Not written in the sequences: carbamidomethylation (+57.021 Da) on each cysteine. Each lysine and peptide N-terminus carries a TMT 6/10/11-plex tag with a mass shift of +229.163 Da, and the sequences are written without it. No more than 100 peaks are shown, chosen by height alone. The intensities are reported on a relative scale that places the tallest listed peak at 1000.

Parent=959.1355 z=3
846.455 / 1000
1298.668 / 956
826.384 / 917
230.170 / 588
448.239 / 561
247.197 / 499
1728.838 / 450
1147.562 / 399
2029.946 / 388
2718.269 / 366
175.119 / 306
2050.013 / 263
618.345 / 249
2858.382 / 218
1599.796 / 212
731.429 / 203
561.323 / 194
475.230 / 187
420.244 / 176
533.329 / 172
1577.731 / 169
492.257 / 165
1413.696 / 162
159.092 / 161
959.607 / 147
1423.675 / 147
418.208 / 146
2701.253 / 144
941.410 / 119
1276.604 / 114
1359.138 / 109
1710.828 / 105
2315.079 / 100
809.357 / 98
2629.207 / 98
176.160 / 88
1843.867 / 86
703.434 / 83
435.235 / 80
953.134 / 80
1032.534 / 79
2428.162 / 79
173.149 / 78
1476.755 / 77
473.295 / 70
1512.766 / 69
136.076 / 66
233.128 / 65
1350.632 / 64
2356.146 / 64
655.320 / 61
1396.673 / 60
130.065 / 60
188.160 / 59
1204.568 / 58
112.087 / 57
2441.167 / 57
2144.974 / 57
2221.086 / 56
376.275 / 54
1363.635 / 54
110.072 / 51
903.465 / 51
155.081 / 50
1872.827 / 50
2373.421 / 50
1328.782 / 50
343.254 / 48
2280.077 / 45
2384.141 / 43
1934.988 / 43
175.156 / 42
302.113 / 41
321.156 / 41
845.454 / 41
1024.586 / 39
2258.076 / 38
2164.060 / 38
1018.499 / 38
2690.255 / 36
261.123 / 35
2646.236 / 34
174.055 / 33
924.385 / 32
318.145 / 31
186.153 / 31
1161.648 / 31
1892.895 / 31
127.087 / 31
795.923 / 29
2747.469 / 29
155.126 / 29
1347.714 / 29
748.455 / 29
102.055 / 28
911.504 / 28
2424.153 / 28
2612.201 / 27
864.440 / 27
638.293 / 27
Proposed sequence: W[Dioxidation]LGLDWDESVDKDNGYGPYR, probability 90%
PTMs: dioxidation on W1; Calculated mass: 2874.3866 Da; Share of listed intensity explained: 76%; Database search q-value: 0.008; Observed mass: 2874.385 Da
Identified fragments:
mz,ion
846.455,b5
1298.668,y9
826.384,y7
230.170,whole tag
448.239,b1
1728.838,y13
1147.562,b7
2029.946,y15
175.119,y1
2050.013,b13
618.345,b3
1599.796,y12
731.429,b4
561.323,b2
475.230,y4-NH3
420.244,a1
533.329,a2
1577.731,b11
492.257,y4
1413.696,y10
159.092,Imm-W
418.208,y3-NH3
941.410,y8
1276.604,b8
1710.828,y13-H2O
2315.079,y18
809.357,y7-NH3
1843.867,y14
703.434,a4
435.235,y3
953.134,precursor-H2O^3+
1032.534,b6
2428.162,y19
473.295,int(DK)
1512.766,y11
136.076,Imm-Y
233.128,int(PY-CO)
2356.146,a16
655.320,y5
1396.673,y10-NH3
112.087,Imm-R-NH3
2441.167,b17
2144.974,y16
2221.086,b15
1363.635,b9
155.081,int(GP)
2384.141,b16
1934.988,b12
302.113,int(DW)
321.156,y2-NH3
2164.060,b14
261.123,int(PY)
924.385,y8-NH3
318.145,int(YGP)
127.087,int(GP-CO)
102.055,Imm-E
2424.153,b17-NH3
638.293,y5-NH3

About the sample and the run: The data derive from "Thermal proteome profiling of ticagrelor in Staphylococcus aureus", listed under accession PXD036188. Organism(s): Staphylococcus aureus. Conditions of this sample: tmt mix: ticagrelor doses and temperatures (2D thermal proteome profiling). The protease here was trypsin. Data acquired on Q Exactive.